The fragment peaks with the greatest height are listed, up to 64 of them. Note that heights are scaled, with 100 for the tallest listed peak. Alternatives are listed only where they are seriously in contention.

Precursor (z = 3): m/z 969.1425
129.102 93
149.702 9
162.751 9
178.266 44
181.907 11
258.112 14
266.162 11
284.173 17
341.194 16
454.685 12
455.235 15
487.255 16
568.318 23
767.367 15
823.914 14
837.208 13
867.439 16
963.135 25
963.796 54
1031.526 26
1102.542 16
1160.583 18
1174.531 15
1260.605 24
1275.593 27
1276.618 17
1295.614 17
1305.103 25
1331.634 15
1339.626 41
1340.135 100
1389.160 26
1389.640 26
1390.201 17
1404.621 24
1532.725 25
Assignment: KVASSDASNIEASIKEEDNSYVINGHK
Assignment confidence: 0.99
Theoretical neutral mass: 2904.4101 Da | Precursor error: -1.5 ppm | Share of listed intensity explained: 59% | Backbone bonds with an ion: 13 of 26 | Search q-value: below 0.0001 | Species: Mus musculus | Observed mass: 2904.406 Da | Order not shown by the fragments: A3-I10, A12-S13, E17-D18, N19-V22, H26-K27
Peak identities: y1-H2O+ 129.102 | y2-H2O+ 266.162 | y2+ 284.173 | y3+ 341.194 | y4+ 455.235 | b10++ 487.255 | y5+ 568.318 | parent-H2O+++ 963.135 | y9+ 1031.526 | b11+ 1102.542 | b13+ 1260.605 | y11+ 1275.593 | y25++ 1339.626 | y25++ isotope 1340.135 | y26++ 1389.160 | y12+ 1404.621 | y13+ 1532.725

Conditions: The sample under study is from Mus musculus. 80S monosomes isolated; proteins extracted in urea buffer, trypsin digested, desalted on tC18 Sep-Pak; nanoLC (Easy-nLC 1200, PepMap C18 trap and 25 cm analytical column) coupled to Orbitrap Fusion Lumos. Experimental condition: material: kidney; time: adult; extract: 80S ribosome (monosome) proteins. The sample was digested using trypsin. Acquisition: HCD on Orbitrap Fusion Lumos.